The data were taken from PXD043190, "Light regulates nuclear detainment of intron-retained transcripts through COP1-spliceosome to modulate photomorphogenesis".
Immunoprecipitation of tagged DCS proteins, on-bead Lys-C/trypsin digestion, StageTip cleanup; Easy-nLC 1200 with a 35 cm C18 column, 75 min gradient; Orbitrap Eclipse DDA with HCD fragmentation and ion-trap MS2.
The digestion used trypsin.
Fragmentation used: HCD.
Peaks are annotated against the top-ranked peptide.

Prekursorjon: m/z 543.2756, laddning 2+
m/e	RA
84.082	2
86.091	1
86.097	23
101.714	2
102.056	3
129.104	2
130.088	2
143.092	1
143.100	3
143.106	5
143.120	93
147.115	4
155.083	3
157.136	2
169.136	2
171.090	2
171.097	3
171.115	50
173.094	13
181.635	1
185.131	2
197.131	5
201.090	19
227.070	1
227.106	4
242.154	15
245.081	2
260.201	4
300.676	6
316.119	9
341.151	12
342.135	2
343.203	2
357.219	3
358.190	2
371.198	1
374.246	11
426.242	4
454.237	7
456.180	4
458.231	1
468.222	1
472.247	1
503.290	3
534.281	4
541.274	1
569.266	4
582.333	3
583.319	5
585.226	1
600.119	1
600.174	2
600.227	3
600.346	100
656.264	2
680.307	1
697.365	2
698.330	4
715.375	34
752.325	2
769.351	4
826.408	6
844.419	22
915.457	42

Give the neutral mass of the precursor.
1084.537 Da, found by subtracting 1.00728 from the m/z and multiplying the difference by 2.

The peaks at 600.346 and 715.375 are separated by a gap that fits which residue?
Observed 115.029, residue mass 115.027, matched to aspartate (D).

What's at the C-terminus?
K = lysine.

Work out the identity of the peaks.
147.115: y1, 260.201: y2, 374.246: y3, 503.290: y4, 600.346: y5, 300.676: y5^2+, 715.375: y6, 358.190: y6^2+, 844.419: y7, 915.457: y8, 458.231: y8^2+, 171.115: b2, 242.154: b3, 371.198: b4, 129.104: y1-H2O, 130.088: y1-NH3, 357.219: y3-NH3, 582.333: y5-H2O, 583.319: y5-NH3, 697.365: y6-H2O, 826.408: y7-H2O, 143.120: a2, 343.203: a4, 534.281: precursor-H2O^2+, 157.136: internal LA-CO, 173.094: internal AE-CO, 185.131: internal LA, 201.090: internal AE, 227.070: internal ED-H2O, 227.106: internal PE, 245.081: internal ED, 316.119: internal AED, 341.151: internal PEN, 342.135: internal EDP, 454.237: internal PENL, 456.180: internal DPEN, 84.082: Imm-K-NH3, 86.097: Imm-L/I, 102.056: Imm-E

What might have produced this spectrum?
GLAEDPENLK
How sure: 99%

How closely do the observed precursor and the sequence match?
m/z calculated: 543.2773. Resulting error: -3.1 ppm.

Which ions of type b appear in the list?
b2, b3 and b4.

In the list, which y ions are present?
y1, y2, y3, y4, y5, y6, y7 and y8.

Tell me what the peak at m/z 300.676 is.
The signal at m/z 300.676 is annotated y5^2+: the last 5 residues (PENLK), charge 2+.